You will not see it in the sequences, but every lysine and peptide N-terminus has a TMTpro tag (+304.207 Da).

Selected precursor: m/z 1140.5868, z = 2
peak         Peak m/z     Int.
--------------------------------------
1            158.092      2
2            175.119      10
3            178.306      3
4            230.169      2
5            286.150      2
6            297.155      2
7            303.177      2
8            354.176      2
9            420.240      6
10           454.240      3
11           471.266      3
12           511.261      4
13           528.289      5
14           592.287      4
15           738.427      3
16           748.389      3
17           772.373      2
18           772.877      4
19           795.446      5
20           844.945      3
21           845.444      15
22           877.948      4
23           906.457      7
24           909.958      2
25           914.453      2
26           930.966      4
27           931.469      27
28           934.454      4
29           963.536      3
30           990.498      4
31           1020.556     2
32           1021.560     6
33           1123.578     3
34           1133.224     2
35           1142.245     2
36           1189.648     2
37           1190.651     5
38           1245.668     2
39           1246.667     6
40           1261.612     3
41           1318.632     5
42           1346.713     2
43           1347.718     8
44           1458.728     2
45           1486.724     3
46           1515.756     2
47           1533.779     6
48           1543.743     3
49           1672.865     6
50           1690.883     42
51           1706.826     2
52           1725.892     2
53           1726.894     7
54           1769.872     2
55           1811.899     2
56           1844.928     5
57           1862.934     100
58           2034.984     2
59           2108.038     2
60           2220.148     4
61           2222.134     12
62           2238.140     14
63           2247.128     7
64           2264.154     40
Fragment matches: 175.119 is y1 | 303.177 is y3 | 471.266 is y5 | 528.289 is y6 | 738.427 is y8 | 795.446 is y9 | 963.536 is y11 | 1020.556 is y12 | 1245.668 is y15 | 1346.713 is y16 | 844.945 is y19++ | 930.966 is y21++ | 420.240 is b1 | 592.287 is b3 | 748.389 is b4 | 934.454 is b6 | 158.092 is y1-NH3 | 286.150 is y3-NH3 | 454.240 is y5-NH3 | 511.261 is y6-NH3 | 1458.728 is y17-NH3 | 1515.756 is y18-NH3 | 906.457 is a6
Potential peptides:
#1 N(+0.98)GDRGETGPAGPAGPIGPAGAR | very strong
Modified residues: deamidation on N1
Chemical formula: C89[13C]7H155N29[15N]2O33
Theoretical neutral mass: 2279.1579 Da
Precursor error: +0.5 ppm
Intensity explained: 18%
Bond coverage: 13 of 21
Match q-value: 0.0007
Organism: Mus musculus
Residues the ladder does not order: G2-D3, G5-E6, G8-A10, P12-A13, P15-I16, P18-A19, G20-A21

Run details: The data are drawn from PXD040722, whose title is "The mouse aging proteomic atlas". This one is from Mus musculus. Experimental condition: strain: C57BL/6J; genotype: wild type; mixed in run: ages 6, 15, 24 and 30 months. The protein sample was treated with trypsin for digestion. Instrument: Orbitrap Fusion Lumos.